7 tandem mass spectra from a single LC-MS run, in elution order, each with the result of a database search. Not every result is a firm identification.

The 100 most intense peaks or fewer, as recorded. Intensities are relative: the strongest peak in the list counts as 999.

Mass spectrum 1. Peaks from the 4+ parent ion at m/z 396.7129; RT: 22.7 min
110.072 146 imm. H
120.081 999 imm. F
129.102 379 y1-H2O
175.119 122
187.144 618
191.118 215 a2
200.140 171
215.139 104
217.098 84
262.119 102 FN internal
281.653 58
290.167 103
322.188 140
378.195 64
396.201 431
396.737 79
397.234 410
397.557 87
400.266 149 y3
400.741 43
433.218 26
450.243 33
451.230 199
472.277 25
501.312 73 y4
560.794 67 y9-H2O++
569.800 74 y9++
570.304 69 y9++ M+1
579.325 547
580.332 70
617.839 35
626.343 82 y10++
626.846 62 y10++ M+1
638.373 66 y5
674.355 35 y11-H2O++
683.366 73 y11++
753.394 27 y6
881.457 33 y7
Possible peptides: {"AFNLEKQN[+0.9840]HTPRK": 0.90, "AFNLEKQ[+0.9840]NHTPRK": 0.05}
Elemental formula: C69H110N22O21 | Calculated monoisotopic mass: 1582.8216 Da

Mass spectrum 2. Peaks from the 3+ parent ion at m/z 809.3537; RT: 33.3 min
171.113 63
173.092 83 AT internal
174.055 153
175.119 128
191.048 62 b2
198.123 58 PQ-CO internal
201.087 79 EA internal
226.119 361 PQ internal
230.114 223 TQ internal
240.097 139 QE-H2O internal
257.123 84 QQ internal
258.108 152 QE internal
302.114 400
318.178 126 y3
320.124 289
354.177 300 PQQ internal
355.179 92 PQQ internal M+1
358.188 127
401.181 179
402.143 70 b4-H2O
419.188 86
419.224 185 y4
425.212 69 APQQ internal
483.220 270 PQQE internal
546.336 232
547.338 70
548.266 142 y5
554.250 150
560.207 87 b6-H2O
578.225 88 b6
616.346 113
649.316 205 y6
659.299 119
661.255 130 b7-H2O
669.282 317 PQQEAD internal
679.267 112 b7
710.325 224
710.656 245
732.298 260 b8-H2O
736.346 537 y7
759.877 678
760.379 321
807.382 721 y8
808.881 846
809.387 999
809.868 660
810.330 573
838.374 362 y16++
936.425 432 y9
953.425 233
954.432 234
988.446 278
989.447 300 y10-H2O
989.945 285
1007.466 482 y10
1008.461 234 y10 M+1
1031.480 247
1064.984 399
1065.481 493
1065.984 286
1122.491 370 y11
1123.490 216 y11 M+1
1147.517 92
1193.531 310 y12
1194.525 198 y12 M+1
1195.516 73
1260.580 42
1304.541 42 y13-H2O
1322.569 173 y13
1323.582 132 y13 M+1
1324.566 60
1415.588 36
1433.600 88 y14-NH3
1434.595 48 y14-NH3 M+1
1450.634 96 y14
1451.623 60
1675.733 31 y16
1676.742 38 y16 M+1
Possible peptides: {"SCTQSATAPQQEADAEASTETGNK via the M+1 peak": 0.99}
Elemental formula: C94H153N29O44S | Calculated monoisotopic mass: 2424.0347 Da

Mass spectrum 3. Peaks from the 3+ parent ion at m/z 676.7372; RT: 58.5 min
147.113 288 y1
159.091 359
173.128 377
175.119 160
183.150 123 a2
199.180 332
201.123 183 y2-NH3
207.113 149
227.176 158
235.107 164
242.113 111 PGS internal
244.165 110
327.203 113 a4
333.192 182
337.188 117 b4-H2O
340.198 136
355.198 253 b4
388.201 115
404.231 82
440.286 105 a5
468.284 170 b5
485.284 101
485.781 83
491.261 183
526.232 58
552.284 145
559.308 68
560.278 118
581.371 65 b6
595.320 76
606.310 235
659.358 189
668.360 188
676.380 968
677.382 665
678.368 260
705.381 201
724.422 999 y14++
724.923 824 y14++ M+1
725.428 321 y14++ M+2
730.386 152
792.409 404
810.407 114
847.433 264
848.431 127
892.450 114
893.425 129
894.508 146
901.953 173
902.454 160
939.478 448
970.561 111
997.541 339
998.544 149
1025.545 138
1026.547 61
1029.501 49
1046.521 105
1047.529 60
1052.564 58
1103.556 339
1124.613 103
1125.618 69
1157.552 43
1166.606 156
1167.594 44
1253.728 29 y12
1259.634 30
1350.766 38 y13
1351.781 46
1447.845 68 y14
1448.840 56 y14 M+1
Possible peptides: {"IPGSIIPPPLVR[+14.0157]GGQQVSAK": 0.35}

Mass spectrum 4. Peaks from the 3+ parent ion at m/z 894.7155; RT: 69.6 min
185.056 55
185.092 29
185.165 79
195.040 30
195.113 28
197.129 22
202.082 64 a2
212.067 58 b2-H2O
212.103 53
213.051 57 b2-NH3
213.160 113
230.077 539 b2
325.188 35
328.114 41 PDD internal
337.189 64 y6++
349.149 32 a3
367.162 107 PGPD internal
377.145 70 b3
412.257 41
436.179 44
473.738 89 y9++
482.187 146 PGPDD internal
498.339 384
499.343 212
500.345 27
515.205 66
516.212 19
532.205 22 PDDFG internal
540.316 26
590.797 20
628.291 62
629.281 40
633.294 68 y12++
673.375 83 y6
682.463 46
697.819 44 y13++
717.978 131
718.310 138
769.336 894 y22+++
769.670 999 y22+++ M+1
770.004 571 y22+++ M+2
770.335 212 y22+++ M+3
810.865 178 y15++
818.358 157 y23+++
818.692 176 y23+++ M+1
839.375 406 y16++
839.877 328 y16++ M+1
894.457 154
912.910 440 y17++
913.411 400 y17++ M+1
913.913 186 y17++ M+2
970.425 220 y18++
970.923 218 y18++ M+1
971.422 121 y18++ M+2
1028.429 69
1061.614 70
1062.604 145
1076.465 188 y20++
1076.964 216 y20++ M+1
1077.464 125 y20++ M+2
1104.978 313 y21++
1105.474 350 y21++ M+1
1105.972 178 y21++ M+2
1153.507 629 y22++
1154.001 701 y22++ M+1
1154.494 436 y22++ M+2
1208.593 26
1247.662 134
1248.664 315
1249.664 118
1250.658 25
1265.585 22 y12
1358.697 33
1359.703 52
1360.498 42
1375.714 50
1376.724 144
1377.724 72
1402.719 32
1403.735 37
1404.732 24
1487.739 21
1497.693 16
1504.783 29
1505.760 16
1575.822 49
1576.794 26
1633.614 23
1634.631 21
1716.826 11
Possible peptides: {"DNFPGPDDFGPEEGFDASDEAAR[+14.0157]GR": 0.70, "DNFPGPDDFGPEEGFDASDE[+14.0157]AARGR": 0.15, "DNFPGPDDFGPEEGFDASDEAARGR[+14.0157]": 0.05}

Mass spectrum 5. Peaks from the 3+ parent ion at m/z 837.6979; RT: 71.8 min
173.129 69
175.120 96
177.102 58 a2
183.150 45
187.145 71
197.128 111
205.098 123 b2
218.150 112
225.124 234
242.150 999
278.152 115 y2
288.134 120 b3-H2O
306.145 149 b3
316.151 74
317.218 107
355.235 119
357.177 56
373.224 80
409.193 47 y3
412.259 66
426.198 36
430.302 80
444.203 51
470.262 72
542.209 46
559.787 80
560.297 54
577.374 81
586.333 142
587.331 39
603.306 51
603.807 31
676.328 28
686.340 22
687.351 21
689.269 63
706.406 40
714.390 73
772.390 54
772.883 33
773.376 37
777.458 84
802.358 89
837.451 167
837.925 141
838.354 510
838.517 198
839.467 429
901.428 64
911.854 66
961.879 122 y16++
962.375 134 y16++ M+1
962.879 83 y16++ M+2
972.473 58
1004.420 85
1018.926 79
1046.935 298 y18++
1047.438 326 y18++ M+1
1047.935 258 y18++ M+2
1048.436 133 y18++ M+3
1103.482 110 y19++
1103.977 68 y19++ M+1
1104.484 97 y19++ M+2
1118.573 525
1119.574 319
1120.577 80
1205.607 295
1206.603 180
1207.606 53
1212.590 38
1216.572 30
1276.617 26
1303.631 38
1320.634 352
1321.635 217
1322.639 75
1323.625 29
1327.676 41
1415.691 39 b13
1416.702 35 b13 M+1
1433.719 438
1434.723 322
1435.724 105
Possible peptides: {"FGTLGLTVTYCCRGE[-18.0106]EENM[+15.9949]MMK": 0.10, "FGTLGLTVTYCCRGEE[-18.0106]ENM[+15.9949]MMK": 0.10, "FGTLGLTVTYCCRGEEE[-18.0106]NM[+15.9949]MMK": 0.10, "FGTLGLT[-18.0106]VTYCCRGEEENM[+15.9949]MMK": 0.05}

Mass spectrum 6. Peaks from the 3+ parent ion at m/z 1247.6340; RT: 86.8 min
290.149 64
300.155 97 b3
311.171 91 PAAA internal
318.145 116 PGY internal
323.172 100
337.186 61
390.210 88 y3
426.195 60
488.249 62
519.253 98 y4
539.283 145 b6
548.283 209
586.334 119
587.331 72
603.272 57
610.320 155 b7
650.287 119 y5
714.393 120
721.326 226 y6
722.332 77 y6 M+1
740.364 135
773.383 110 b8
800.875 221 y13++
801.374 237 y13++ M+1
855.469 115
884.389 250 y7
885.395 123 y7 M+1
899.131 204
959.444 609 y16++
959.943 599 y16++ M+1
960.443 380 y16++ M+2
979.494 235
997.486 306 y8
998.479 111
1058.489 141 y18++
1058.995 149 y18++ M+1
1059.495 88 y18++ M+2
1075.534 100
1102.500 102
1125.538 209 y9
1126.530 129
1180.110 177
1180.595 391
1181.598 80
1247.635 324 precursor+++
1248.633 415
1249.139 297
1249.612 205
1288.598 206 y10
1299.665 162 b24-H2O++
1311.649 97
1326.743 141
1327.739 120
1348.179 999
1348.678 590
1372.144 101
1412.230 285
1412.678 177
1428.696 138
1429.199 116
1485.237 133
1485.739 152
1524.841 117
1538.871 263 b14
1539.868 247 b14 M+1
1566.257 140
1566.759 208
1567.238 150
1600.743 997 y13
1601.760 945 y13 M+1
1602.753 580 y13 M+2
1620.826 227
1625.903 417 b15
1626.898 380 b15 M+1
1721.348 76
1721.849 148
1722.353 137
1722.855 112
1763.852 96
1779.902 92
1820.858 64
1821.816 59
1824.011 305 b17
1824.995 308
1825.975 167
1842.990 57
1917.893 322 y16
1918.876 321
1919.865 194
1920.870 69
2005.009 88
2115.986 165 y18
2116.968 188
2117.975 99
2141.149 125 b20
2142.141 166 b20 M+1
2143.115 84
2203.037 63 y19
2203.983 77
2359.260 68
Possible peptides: {"ALDPAAAYLLQR[+14.0157]QLSPTPGYPSQYQLYAMENTR": 0.80}

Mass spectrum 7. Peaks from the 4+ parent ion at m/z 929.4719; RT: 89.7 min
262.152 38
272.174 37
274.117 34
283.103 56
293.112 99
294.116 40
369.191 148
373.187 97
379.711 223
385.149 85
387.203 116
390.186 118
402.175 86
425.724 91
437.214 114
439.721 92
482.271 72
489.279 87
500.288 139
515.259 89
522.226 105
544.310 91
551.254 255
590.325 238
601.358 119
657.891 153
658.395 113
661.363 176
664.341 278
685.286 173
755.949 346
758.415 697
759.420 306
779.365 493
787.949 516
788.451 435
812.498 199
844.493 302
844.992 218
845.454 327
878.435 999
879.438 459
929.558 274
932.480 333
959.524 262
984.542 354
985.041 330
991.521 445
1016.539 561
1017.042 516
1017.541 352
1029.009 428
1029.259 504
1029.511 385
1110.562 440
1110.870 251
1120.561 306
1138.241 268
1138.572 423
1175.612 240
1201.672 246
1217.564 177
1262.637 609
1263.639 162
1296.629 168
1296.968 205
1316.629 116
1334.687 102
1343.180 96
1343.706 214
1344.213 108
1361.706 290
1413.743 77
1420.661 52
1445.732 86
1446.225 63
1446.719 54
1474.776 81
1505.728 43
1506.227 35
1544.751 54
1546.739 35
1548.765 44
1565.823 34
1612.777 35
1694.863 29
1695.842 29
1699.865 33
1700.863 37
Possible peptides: no peptide assigned

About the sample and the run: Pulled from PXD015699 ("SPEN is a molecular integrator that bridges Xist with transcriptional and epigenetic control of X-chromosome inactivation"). The sample analysed here came from Mus musculus. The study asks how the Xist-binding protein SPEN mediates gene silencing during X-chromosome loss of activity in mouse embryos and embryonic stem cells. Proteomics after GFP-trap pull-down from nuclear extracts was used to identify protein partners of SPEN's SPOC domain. Sample details: material: nuclear extract; extract: GFP-trap immunoprecipitate. The peptides come from proteins digested with trypsin. MS/MS on Q Exactive HF-X, fragmentation by HCD.